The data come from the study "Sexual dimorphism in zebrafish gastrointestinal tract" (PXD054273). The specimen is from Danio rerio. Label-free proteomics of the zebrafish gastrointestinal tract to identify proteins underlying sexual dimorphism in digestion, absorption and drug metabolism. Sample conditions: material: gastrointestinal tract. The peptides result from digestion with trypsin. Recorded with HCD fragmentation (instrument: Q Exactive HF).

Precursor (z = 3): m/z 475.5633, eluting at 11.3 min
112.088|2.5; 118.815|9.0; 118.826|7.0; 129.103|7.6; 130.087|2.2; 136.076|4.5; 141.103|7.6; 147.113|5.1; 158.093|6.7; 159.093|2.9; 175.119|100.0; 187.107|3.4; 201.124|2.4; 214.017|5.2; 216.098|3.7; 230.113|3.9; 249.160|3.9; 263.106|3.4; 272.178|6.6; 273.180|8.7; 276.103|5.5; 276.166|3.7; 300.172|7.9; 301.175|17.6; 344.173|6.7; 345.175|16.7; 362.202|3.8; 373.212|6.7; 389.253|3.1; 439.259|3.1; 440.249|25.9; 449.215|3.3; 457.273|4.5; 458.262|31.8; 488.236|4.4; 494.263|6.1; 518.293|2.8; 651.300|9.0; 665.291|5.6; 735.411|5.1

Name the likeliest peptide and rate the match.
RYETDQNEITR
Certainty: secure
Competing matches: none in contention

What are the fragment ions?
m/z 112.088: imm R-NH3
m/z 136.076: imm Y
m/z 158.093: y1-NH3
m/z 175.119: y1
m/z 276.166: y2
m/z 389.253: y3
m/z 449.215: b3
m/z 518.293: y4
m/z 665.291: b5

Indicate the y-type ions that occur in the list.
y1, y2, y3 and y4.